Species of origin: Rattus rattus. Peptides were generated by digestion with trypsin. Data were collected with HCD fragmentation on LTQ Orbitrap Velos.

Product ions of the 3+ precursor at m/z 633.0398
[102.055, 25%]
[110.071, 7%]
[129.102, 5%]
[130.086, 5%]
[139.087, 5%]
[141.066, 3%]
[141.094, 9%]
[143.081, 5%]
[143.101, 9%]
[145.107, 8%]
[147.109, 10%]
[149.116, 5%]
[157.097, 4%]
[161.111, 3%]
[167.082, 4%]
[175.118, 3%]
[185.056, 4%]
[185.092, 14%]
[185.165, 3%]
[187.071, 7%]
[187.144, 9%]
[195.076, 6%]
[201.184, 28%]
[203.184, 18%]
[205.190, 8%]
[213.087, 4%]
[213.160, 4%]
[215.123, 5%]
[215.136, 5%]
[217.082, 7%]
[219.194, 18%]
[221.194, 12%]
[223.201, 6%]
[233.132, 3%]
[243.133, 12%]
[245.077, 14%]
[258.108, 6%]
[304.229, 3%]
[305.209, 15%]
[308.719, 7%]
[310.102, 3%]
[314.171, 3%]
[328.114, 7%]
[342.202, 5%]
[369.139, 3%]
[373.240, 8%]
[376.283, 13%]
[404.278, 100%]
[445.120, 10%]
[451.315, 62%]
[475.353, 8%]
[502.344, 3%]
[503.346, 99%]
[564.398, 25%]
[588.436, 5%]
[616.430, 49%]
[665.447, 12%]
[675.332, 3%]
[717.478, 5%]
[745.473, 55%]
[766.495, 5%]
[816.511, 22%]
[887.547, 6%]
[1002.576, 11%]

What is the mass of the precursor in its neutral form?
1896.098 Da, obtained as 3 × (m/z − 1.00728).

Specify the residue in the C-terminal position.
Lysine, symbol K.

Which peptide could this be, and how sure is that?
(itraq8)-VVLEAADETTLK(itraq8) - 99%

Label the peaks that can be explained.
Imm-E at 102.055; internal AA at 143.081; internal VL-CO at 185.165; internal AD at 187.071; internal TL-CO at 187.144; internal VL at 213.160; internal TL at 215.136; internal DE-CO at 217.082; internal LE at 243.133; internal DE at 245.077; internal AAD at 258.108; intact tag at 305.209; internal LEA at 314.171; internal VLE at 342.202; a1 at 376.283; b1 at 404.278; y1 at 451.315; a2 at 475.353; b2 at 503.346; y2 at 564.398; a3 at 588.436; b3 at 616.430; y3 at 665.447; a4 at 717.478; b4 at 745.473; y4 at 766.495; b5 at 816.511; b6 at 887.547; b7 at 1002.576

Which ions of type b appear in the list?
b1, b2, b3, b4, b5, b6 and b7.

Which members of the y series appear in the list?
y1, y2, y3 and y4.